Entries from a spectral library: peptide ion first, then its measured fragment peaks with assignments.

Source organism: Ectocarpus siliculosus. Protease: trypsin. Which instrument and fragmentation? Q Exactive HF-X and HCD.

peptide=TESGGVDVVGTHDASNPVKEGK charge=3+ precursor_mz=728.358
1. 168.066 [136]
2. 169.097 [77]
3. 175.119 [79]
4. 185.092 [145]
5. 202.108 [59]
6. 203.103 [999] a2
7. 204.133 [75] y2
8. 210.025 [312]
9. 212.020 [49]
10. 231.098 [691] b2
11. 248.160 [85]
12. 252.134 [171]
13. 273.155 [56]
14. 289.161 [73]
15. 315.166 [76] y3-H2O
16. 318.130 [68] b3
17. 333.177 [119] y3
18. 338.226 [57]
19. 363.186 [112]
20. 366.219 [49]
21. 398.169 [56]
22. 416.178 [78]
23. 461.271 [122] y4
24. 477.275 [68]
25. 480.245 [158]
26. 481.248 [375]
27. 485.289 [70]
28. 515.248 [83]
29. 559.310 [80]
30. 560.312 [202]
31. 564.286 [79]
32. 582.296 [133] y11-H2O^2
33. 591.303 [62] y11^2
34. 600.306 [79]
35. 631.350 [62]
36. 657.392 [146] y6
37. 670.335 [150] y13^2
38. 688.356 [90]
39. 710.395 [288]
40. 711.382 [87]
41. 719.868 [167] y14^2
42. 722.689 [73] parent-NH3^3
43. 769.405 [131] y15^2
44. 769.904 [145] y15^2 iso1
45. 818.417 [64]
46. 822.406 [58]
47. 823.410 [73]
48. 826.915 [283] y16^2
49. 858.472 [48] y8
50. 876.447 [79] y17^2
51. 904.958 [141] y18^2
52. 929.508 [79] y9
53. 933.470 [212] y19^2
54. 967.981 [135] y20-H2O^2
55. 976.988 [858] y20^2
56. 1033.516 [166]
57. 1044.531 [82] y10
58. 1047.489 [206]
59. 1181.597 [80] y11
60. 1182.583 [62]
61. 1282.644 [49] y12
62. 1296.585 [79]
63. 1339.661 [197] y13
64. 1438.731 [87] y14
How sure: 0.99

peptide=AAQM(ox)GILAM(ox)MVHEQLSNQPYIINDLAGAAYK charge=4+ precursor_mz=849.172
1. 233.128 [470] internal PY-CO
2. 243.108 [94] internal NQ
3. 261.124 [311] internal PY
4. 263.102 [72]
5. 271.140 [199] b3
6. 310.176 [127] y2
7. 330.141 [77] internal SNQ
8. 343.160 [96] internal IND
9. 374.208 [168] internal PYI
10. 381.213 [152] y3
11. 418.173 [142] b4
12. 430.278 [103]
13. 452.251 [79] y4
14. 509.271 [306] y5
15. 535.303 [238]
16. 545.307 [102]
17. 560.288 [98] a6
18. 580.309 [279] y6
19. 588.280 [230] b6
20. 613.297 [76]
21. 662.648 [100]
22. 693.395 [247] y7
23. 701.365 [137] b7
24. 704.875 [172] y13^2
25. 772.361 [217] b14^2
26. 808.420 [318] y8
27. 824.463 [160]
28. 828.898 [185] b15^2
29. 837.386 [93]
30. 858.396 [94]
31. 859.468 [267]
32. 863.411 [114] b16-H2O^2
33. 872.421 [99] b16^2
34. 872.911 [95]
35. 905.441 [88] y9-NH3
36. 919.433 [78] b9
37. 920.436 [91] b17-H2O^2
38. 922.461 [937] y9
39. 929.435 [73] b17^2
40. 933.434 [84]
41. 937.951 [91]
42. 956.428 [108]
43. 957.444 [72]
44. 961.467 [81]
45. 971.530 [349]
46. 984.951 [137] b18-NH3^2
47. 993.464 [344] b18^2
48. 1035.546 [999] y10
49. 1046.514 [72]
50. 1069.601 [620]
51. 1084.617 [279]
52. 1148.632 [513] y11
53. 1199.654 [82]
54. 1285.554 [81]
55. 1311.694 [162] y12
56. 1313.675 [179]
57. 1346.712 [95]
58. 1347.712 [119]
59. 1398.654 [107]
60. 1408.744 [350] y13
61. 1460.747 [73]
62. 1461.748 [80]
63. 1475.746 [192]
64. 1476.755 [282]
How sure: 0.85
Next best: AAQM(ox)GILAMM(ox)VHEQLSNQPYIINDLAGAAYK, 0.10

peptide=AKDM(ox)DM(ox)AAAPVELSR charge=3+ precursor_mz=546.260
1. 115.087 [54] internal AA-CO
2. 120.081 [115]
3. 129.103 [379]
4. 130.087 [82]
5. 136.076 [117]
6. 141.102 [50] internal AP-CO
7. 143.082 [69] internal AA
8. 145.097 [57]
9. 147.113 [178]
10. 169.098 [73] internal AP
11. 169.134 [238] internal PV-CO
12. 173.092 [81]
13. 173.128 [81] internal LS-CO
14. 175.119 [183] y1
15. 185.165 [71]
16. 187.108 [83]
17. 197.128 [148] internal PV
18. 201.123 [66] internal LS
19. 203.103 [85]
20. 204.134 [65]
21. 215.103 [97]
22. 215.139 [182] internal EL-CO
23. 231.098 [67]
24. 243.134 [117] internal EL
25. 246.181 [92]
26. 262.151 [64] y2
27. 301.116 [160]
28. 301.187 [215]
29. 319.162 [62]
30. 326.171 [63] internal PVE
31. 330.636 [61]
32. 350.703 [559] y6^2
33. 362.636 [126] b6^2
34. 366.156 [123]
35. 371.193 [76]
36. 375.236 [126] y3
37. 384.156 [63]
38. 398.155 [108] b7^2
39. 401.674 [129]
40. 433.674 [51] b8^2
41. 504.278 [422] y4
42. 510.219 [106]
43. 528.278 [125]
44. 529.261 [199]
45. 551.320 [73]
46. 577.227 [56] b5
47. 603.346 [285] y5
48. 607.284 [48]
49. 609.291 [73]
50. 676.351 [104]
51. 700.399 [999] y6
52. 720.379 [51]
53. 722.376 [49]
54. 724.262 [89] b6
55. 731.291 [58]
56. 771.438 [259] y7
57. 795.301 [226] b7
58. 802.337 [65] b8-CH4SO
59. 850.439 [54]
60. 866.339 [118] b8
61. 873.376 [71] b9-CH4SO
62. 876.470 [81]
63. 937.371 [85] b9
64. 991.493 [49]
How sure: 0.99

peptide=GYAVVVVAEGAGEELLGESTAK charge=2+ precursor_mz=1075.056
1. 175.119 [299]
2. 185.129 [147]
3. 212.103 [804]
4. 221.093 [155] b2
5. 230.114 [297]
6. 243.133 [186]
7. 292.129 [471] b3
8. 303.177 [999]
9. 314.171 [164]
10. 315.203 [200]
11. 341.145 [133]
12. 343.199 [208]
13. 348.203 [129]
14. 363.204 [181] a4
15. 391.197 [521] b4
16. 406.231 [182] y4
17. 445.244 [169]
18. 454.229 [198]
19. 462.277 [198]
20. 472.242 [265]
21. 490.265 [527] b5
22. 526.291 [140]
23. 543.318 [136]
24. 544.315 [164]
25. 553.298 [252]
26. 565.273 [149]
27. 571.310 [321]
28. 589.334 [451] b6
29. 592.293 [427] y6
30. 660.374 [176]
31. 677.362 [220]
32. 705.382 [177] y7
33. 739.317 [256]
34. 776.439 [192]
35. 834.430 [142]
36. 902.380 [533]
37. 947.511 [223] y9
38. 1010.556 [175]
39. 1017.405 [379]
40. 1018.377 [157]
41. 1042.474 [298]
42. 1056.461 [187]
43. 1132.427 [513]
44. 1133.545 [371]
45. 1161.537 [181]
46. 1203.468 [409]
47. 1204.500 [254]
48. 1212.566 [139]
49. 1223.676 [302]
50. 1261.626 [599] y13
51. 1304.521 [685]
52. 1326.123 [167]
53. 1375.563 [826]
54. 1376.147 [184]
55. 1390.668 [335] y14
56. 1440.654 [166]
57. 1461.708 [621] y15
58. 1488.641 [293]
59. 1560.773 [458] y16
60. 1616.692 [151]
61. 1659.843 [329] y17
62. 1758.921 [138] y18
63. 1804.764 [197]
64. 1875.816 [284]
How sure: 0.99

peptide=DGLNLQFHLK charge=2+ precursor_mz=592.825
1. 84.045 [64] immonium Q-NH3
2. 84.082 [402] immonium K-NH3
3. 86.097 [999] immonium L/I
4. 88.040 [64] a1
5. 101.072 [50] immonium Q
6. 102.056 [86]
7. 110.072 [107] immonium H
8. 115.087 [73]
9. 116.071 [51]
10. 120.081 [298] immonium F
11. 123.117 [284]
12. 129.103 [272] y1-H2O
13. 130.087 [116] y1-NH3
14. 136.076 [141]
15. 143.082 [60]
16. 143.095 [91]
17. 143.118 [76] internal GL-CO
18. 145.062 [57] a2
19. 147.045 [95]
20. 147.113 [229] y1
21. 159.065 [50]
22. 161.093 [130]
23. 166.160 [57]
24. 171.113 [51] internal GL
25. 173.056 [100] b2
26. 175.120 [67]
27. 184.134 [76]
28. 187.108 [52]
29. 189.088 [72]
30. 200.140 [85] internal LN-CO
31. 202.108 [345]
32. 216.123 [143]
33. 228.136 [112] internal LN
34. 237.123 [64]
35. 240.135 [56]
36. 249.124 [95]
37. 251.151 [62] internal HL
38. 254.161 [67]
39. 258.145 [96] a3
40. 260.198 [162] y2
41. 261.159 [65]
42. 284.187 [91]
43. 284.684 [202]
44. 286.140 [153] b3
45. 325.723 [55]
46. 334.177 [145]
47. 355.072 [53]
48. 356.705 [48]
49. 369.189 [100]
50. 397.257 [137] y3
51. 400.183 [73] b4
52. 407.267 [69]
53. 485.286 [91]
54. 485.780 [95]
55. 486.273 [58]
56. 533.284 [63]
57. 544.327 [126] y4
58. 585.403 [50]
59. 655.364 [53] y5-NH3
60. 672.384 [121] y5
61. 753.395 [53]
62. 785.469 [116] y6
63. 814.465 [62]
64. 899.512 [181] y7
How sure: 0.99